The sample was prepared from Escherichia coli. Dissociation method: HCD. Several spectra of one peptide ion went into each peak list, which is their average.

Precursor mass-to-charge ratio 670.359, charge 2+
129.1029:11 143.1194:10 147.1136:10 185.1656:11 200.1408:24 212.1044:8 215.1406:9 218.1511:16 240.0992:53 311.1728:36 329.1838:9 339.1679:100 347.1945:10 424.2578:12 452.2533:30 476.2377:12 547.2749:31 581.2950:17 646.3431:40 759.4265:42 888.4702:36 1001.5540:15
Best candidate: E(-18.01)QVLEIVAEEAK
Conf.: 0.99
Modifications: cyclisation to pyroglutamate on E1; Chemical formula: C59H98N14O21; Intensity explained: 94%; Stretches of unproven order: E1-Q2
Peak labels: y1-18 (129.1029), y1 (147.1136), y2-18 (200.1408), a2 (212.1044), y2 (218.1511), b2 (240.0992), a3 (311.1728), y3-18 (329.1838), b3 (339.1679), y3 (347.1945), a4 (424.2578), b4 (452.2533), y4 (476.2377), y5 (547.2749), b5 (581.2950), y6 (646.3431), y7 (759.4265), y8 (888.4702), y9 (1001.5540)